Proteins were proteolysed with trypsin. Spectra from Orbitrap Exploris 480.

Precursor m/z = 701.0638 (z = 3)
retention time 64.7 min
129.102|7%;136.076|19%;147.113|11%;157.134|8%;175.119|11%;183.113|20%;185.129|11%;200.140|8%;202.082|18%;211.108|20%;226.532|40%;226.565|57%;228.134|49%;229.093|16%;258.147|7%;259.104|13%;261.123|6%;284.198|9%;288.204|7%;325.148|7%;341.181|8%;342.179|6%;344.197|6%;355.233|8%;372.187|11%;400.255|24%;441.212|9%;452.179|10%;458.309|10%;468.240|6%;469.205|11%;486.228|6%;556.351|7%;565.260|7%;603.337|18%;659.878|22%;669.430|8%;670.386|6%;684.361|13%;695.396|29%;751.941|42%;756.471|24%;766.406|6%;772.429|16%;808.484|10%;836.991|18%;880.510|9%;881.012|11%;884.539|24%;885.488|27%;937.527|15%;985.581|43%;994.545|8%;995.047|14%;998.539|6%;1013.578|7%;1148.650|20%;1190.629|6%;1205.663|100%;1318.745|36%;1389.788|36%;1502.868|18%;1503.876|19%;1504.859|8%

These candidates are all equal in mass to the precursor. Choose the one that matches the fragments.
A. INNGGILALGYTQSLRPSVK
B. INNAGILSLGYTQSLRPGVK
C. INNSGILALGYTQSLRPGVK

C: INNSGILALGYTQSLRPGVK.

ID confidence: 0.99
Peak identities:
129.102 y1-H2O
136.076 imm. Y
147.113 y1
157.134 internal-LA-CO
185.129 internal-LA
200.140 a2
202.082 internal-NS
211.108 b2-NH3
228.134 b2
229.093 internal-NN
258.147 internal-SGI
259.104 internal-NSG
284.198 internal-GIL
325.148 b3-NH3
342.179 b3
355.233 internal-GILA
372.187 internal-NSGI
400.255 y4
469.205 b5-NH3
486.228 b5
556.351 y5
603.337 y11 2+
659.878 y12 2+
695.396 y13 2+
751.941 y14 2+
756.471 y7
766.406 b8-NH3
808.484 y15 2+
836.991 y16 2+
880.510 y17 2+
881.012 y17 2+ 13C
884.539 y8
937.527 y18 2+
985.581 y9
994.545 y19 2+
995.047 y19 2+ 13C
1148.650 y10
1205.663 y11
1318.745 y12
1389.788 y13
1502.868 y14
1503.876 y14 13C